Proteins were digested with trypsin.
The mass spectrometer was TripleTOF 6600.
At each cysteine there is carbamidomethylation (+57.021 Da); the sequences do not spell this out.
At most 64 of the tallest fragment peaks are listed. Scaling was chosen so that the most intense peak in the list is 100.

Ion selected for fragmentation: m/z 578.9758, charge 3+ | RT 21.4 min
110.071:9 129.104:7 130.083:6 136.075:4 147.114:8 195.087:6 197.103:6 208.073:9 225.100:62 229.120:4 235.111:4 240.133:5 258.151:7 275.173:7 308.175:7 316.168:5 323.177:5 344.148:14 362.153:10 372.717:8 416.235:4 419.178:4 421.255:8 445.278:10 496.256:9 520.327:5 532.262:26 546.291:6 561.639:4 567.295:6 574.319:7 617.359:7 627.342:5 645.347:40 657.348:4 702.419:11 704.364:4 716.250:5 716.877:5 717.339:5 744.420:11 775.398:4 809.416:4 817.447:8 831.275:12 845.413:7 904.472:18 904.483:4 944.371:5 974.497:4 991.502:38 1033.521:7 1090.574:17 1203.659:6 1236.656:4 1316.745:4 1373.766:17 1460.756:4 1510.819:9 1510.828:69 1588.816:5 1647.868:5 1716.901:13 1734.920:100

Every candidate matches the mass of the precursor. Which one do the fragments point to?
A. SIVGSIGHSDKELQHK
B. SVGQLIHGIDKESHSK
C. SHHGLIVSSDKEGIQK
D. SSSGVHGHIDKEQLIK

It's C: SHHGLIVSSDKEGIQK. Matched b and y ions stand at 3 for A, 3 for B, 27 for C and 3 for D.

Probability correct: 0.99
Assignments: 110.071 imm. H | 129.104 y1-18 | 147.114 y1 | 195.087 int. HG | 197.103 a2 | 225.100 b2 | 275.173 y2 | 308.175 int. HGL | 323.177 b6^2 | 344.148 b3-18 | 362.153 b3 | 372.717 b7^2 | 416.235 b8^2 | 419.178 b4 | 421.255 int. HGLI | 445.278 y4 | 496.256 y9^2 | 532.262 b5 | 574.319 y5 | 627.342 b6-18 | 645.347 b6 | 702.419 y6 | 744.420 b7 | 817.447 y7 | 904.472 y8 | 974.497 y9-17 | 991.502 y9 | 1033.521 b10 | 1090.574 y10 | 1203.659 y11 | 1316.745 y12 | 1373.766 y13 | 1460.756 b14 | 1510.819 y14 | 1588.816 b15 | 1647.868 y15 | 1734.920 p